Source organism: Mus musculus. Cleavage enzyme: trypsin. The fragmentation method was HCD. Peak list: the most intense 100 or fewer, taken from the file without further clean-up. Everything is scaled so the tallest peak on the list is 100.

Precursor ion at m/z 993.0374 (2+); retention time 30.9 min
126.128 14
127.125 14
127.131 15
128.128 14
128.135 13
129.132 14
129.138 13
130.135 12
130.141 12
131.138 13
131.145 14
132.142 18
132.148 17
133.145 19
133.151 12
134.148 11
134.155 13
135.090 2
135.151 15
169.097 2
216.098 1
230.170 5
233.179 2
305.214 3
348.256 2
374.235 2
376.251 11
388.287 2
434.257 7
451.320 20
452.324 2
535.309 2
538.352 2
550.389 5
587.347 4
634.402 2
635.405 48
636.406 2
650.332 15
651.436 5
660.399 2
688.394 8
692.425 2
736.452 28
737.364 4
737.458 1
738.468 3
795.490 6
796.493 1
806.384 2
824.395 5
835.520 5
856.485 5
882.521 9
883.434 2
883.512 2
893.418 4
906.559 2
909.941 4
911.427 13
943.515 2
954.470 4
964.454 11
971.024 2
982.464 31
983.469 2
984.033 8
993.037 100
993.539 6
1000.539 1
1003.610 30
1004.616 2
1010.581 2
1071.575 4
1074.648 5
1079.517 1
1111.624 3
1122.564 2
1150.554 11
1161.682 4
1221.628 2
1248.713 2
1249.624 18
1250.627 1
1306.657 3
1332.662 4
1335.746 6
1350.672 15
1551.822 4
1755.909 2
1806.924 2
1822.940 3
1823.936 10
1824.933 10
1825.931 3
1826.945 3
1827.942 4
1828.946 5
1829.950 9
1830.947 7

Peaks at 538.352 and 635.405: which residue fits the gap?
Gap: 97.053 | Match: proline (P) | Residue mass: 97.053

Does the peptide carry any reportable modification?
Reportable modification: yes; a TMTpro tag on the N-terminus and a TMTpro tag on K14.

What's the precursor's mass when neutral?
1984.060 Da, obtained as 2 × (m/z − 1.00728).

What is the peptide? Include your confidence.
[+304.2071]-ETDSSSAPAVTPSK[+304.2071] - secure, 99%

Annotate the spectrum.
reporter 126.128, reporter 127.125, reporter 127.131, reporter 128.128, reporter 128.135, reporter 129.132, reporter 129.138, reporter 130.135, reporter 130.141, reporter 131.138, reporter 131.145, reporter 132.142, reporter 132.148, reporter 133.145, reporter 133.151, reporter 134.148, reporter 134.155, reporter 135.151, int. AP 169.097, tag ion 305.214, b1+ 434.257, y1+ 451.320, y1+ 13C 452.324, b2+ 535.309, y2+ 538.352, y3+ 635.405, y3+ 13C 636.406, b3+ 650.332, y4+ 736.452, b4+ 737.364, y4+ 13C 737.458, b5-H2O+ 806.384, b5+ 824.395, y5+ 835.520, a6+ 883.434, b6-H2O+ 893.418, y6+ 906.559, b6+ 911.427, a7+ 954.470, b7-H2O+ 964.454, b7+ 982.464, b7+ 13C 983.469, parent-H2O++ 984.033, parent++ 993.037, parent++ 13C 993.539, y7+ 1003.610, y7+ 13C 1004.616, y8+ 1074.648, b8+ 1079.517, a9+ 1122.564, b9+ 1150.554, y9+ 1161.682, a10+ 1221.628, y10+ 1248.713, b10+ 1249.624, b10+ 13C 1250.627, b11-H2O+ 1332.662, y11+ 1335.746, b11+ 1350.672, y13+ 1551.822

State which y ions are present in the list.
y1, y2, y3, y4, y5, y6, y7, y8, y9, y10, y11 and y13.

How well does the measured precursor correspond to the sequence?
Referenced to the computed m/z of 993.0378, the error is -0.4 ppm.